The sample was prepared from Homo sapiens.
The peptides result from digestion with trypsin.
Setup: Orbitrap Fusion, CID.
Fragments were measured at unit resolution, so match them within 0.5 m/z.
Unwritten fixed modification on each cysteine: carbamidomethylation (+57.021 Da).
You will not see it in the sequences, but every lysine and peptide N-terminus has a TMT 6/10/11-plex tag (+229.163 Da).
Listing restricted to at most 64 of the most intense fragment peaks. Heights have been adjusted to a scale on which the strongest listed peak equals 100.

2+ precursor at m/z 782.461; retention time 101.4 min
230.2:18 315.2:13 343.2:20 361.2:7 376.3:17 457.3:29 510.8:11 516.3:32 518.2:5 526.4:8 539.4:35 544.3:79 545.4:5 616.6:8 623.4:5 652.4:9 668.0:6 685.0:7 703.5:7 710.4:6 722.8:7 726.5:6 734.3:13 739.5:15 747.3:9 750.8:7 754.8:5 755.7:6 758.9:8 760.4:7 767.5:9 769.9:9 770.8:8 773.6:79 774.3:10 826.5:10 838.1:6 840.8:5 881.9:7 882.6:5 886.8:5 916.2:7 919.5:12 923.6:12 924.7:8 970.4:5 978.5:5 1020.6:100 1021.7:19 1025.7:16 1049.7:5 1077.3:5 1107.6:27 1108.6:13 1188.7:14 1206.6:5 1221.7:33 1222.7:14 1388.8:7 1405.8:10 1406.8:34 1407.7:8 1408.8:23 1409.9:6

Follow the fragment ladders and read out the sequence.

The neutral mass of the precursor (m/z 782.461, 2+) is 1562.907 Da.

Take water plus a proton (19.018) as the start and read the y series from the C-terminus:
y1 376.3: +357.3 = K(+229.16)
y2 539.4: +163.1 = Y
y3 652.4: +113.0 = L/I
y4 739.5: +87.1 = S
y5 826.5: +87.0 = S
y6 923.6: +97.1 = P
y7 1020.6: +97.0 = P
y8 1107.6: +87.0 = S
y9 1221.7: +114.1 = N
Remainder from the last y ion to MH+: 342.2 = L/I with the terminal +229.16

The b ions, taken from the N-terminus, build up from a proton (1.007):
b1 343.2: +342.2 = L/I with the terminal +229.16
b2 457.3: +114.1 = N
b3 544.3: +87.0 = S
b ion 1025.7: +481.4 = a gap, left open
b ion 1188.7: +163.0 = Y
Step from the final b ion to the whole peptide (MH+ - H2O): 357.2 = K(+229.16)

The matching peptide is LNSPPSSIYK; 1562.907 Da is its calculated mass. The ladders do not distinguish L from I.

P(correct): 99%
Peaks accounted for: 315.2 -> a1, 343.2 -> b1, 376.3 -> y1, 457.3 -> b2, 510.8 -> y7^2, 516.3 -> a3, 526.4 -> b3-H2O, 539.4 -> y2, 544.3 -> b3, 545.4 -> b3+i, 623.4 -> b4-H2O, 652.4 -> y3, 710.4 -> a5, 739.5 -> y4, 773.6 -> parent-H2O^2, 774.3 -> parent-NH3^2, 826.5 -> y5, 923.6 -> y6, 924.7 -> y6+i, 1020.6 -> y7, 1021.7 -> y7+i, 1025.7 -> b8, 1107.6 -> y8, 1108.6 -> y8+i, 1188.7 -> b9, 1221.7 -> y9, 1222.7 -> y9+i